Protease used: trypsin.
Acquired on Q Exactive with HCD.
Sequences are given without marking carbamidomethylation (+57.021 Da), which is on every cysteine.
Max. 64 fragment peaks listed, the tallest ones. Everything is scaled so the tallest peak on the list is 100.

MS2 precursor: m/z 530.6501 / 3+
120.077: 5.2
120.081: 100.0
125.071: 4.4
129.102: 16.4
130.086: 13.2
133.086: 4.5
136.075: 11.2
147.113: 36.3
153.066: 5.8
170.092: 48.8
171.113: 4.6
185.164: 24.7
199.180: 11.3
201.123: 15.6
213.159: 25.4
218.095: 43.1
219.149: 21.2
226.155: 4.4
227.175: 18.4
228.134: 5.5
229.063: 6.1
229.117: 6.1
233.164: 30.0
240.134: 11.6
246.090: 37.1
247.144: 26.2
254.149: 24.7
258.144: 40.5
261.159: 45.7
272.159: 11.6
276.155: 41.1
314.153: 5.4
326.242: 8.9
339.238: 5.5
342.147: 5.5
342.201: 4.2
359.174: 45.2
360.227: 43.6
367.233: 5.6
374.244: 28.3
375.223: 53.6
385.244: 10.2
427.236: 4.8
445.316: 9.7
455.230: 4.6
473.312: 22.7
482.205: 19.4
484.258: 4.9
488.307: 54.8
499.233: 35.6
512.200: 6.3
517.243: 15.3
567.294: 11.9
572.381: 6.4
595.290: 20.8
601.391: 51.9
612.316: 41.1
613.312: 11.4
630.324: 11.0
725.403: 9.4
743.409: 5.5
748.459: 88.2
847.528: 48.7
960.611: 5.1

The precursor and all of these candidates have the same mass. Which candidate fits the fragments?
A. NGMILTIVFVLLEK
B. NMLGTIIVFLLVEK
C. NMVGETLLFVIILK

NMLGTIIVFLLVEK (B). The counts of b and y ions that match are 8 for A, 13 for B and 2 for C.

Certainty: very high
Matched peaks: 120.08: immonium F | 748.46: y6 | 488.31: y4 | 375.22: y3 | 601.39: y5 | 847.53: y7 | 261.16: int. FL | 359.17: b3 | 360.23: int. IVF | 218.10: a2 | 276.16: y2 | 612.32: b6-H2O | 258.14: y2-H2O | 246.09: b2 | 147.11: y1 | 499.23: b5-H2O | 233.16: int. FL-CO | 374.24: int. FLL | 247.14: int. VF | 213.16: int. IV | 185.16: int. IV-CO | 254.15: int. LGT-H2O | 473.31: int. IIVF | 219.15: int. VF-CO | 227.18: int. II | 129.10: y1-H2O | 201.12: int. VE-CO | 517.24: b5 | 130.09: y1-NH3 | 272.16: int. LGT | 199.18: int. II-CO | 630.32: b6 | 385.24: int. LGTI | 725.40: b7-H2O | 326.24: int. IIV | 229.12: int. VE | 229.06: b2-NH3 | 342.15: b3-NH3 | 743.41: b7 | 960.61: y8 | 171.11: int. LG | 342.20: int. LVE